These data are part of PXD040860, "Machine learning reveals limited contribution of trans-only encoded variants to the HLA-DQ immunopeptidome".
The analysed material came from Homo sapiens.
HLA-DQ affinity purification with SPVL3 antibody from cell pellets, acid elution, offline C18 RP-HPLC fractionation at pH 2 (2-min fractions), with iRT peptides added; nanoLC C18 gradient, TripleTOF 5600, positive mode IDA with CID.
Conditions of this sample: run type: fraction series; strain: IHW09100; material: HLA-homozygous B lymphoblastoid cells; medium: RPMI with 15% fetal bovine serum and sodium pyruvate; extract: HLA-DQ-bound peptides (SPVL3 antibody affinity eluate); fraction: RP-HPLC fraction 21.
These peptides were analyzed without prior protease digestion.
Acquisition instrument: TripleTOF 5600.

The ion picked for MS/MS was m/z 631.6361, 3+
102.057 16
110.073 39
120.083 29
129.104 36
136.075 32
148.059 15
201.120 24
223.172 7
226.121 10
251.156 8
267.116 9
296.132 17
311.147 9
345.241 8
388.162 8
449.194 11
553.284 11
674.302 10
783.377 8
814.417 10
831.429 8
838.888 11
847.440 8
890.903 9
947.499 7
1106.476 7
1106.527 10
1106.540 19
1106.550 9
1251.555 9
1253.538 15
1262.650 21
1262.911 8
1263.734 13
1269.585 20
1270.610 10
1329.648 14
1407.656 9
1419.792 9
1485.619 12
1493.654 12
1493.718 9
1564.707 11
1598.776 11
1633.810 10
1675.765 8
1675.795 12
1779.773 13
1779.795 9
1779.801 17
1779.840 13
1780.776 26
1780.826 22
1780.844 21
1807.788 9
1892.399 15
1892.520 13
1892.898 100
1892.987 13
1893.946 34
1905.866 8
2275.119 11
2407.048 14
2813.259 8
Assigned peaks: y1 at 148.059 | y5 at 674.302 | y8 at 1106.527 | y9 at 1269.585 | y11 at 1493.654 | y12 at 1564.707 | y14 at 1779.801 | b2 at 201.120 | b13 at 1598.776 | y9-H2O at 1251.555 | y13-NH3 at 1675.765 | precursor at 1892.898 | internal ASH at 296.132 | internal SHY at 388.162 | imm(E) at 102.057 | imm(H) at 110.073 | imm(F) at 120.083 | imm(Y) at 136.075 | y14 iso1 at 1780.776 | y14 iso1 at 1780.826
Possible identities: {"ISQASHYFERHLEFE": "confident, 99%"}
Molecular formula: C86H121N23O26; Theoretical neutral mass: 1891.8853 Da; Error: +0.6 ppm; Intensity explained: 45%; Bonds covered: 9 of 14; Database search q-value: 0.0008; Source protein: Interleukin-2 receptor subunit beta (IL2RB, P14784); Protein positions: 154-168; Taxon: Homo sapiens; Measured neutral mass: 1891.886 Da; Order not fixed by the main ion series: S5-H6, F8-R10, H11-E13